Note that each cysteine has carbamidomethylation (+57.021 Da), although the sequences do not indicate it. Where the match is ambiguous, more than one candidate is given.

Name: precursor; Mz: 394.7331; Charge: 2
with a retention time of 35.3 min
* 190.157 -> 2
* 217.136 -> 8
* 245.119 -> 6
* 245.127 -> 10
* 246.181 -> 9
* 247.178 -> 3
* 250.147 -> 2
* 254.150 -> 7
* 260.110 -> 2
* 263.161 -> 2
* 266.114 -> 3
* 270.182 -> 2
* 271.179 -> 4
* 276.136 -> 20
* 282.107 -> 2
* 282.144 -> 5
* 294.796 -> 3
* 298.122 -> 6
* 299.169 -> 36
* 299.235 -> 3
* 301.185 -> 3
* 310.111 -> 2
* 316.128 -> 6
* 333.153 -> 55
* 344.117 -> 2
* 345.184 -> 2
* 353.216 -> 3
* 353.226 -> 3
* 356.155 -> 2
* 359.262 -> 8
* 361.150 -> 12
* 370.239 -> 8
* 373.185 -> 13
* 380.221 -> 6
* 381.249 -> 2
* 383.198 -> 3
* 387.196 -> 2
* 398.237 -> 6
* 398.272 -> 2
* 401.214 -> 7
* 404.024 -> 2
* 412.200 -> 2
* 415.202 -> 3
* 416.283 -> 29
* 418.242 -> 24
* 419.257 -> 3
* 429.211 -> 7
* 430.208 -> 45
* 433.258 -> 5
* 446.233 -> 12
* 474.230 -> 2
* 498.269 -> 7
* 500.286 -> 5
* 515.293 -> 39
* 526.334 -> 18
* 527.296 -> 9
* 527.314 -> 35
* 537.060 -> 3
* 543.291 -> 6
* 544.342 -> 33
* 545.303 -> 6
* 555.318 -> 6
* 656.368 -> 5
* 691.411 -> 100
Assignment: PFQAVVK
P(correct): 0.50
Other candidates: MLQGLVK (prob. 0.05); something else (prob. 0.45)
Precursor neutral mass: 787.452 Da
What each peak is, taking the likeliest candidate: [(217.136, "a(2)"), (245.127, "b(2)"), (246.181, "y(2)"), (270.182, "int. AVV"), (299.169, "int. QAV"), (356.155, "b(3)-NH3"), (373.185, "b(3)"), (398.237, "int. QAVV"), (398.272, "y(4)-H2O"), (416.283, "y(4)"), (515.293, "a(5)"), (527.314, "y(5)-NH3"), (543.291, "b(5)"), (544.342, "y(5)"), (691.411, "y(6)")]

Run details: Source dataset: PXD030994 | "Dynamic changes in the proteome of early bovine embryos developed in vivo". Organism of origin: Bos taurus. Embryo pools lysed, reduced, alkylated and Trypsin/LysC digested with PreOmics iST kit; one embryo-equivalent (~300 ng) on Aurora C18 nanoLC column, 120 min gradient, timsTOF Pro DDA-PASEF; spectral counting quantification. The peptides come from proteins digested with trypsin. Instrument = timsTOF Pro.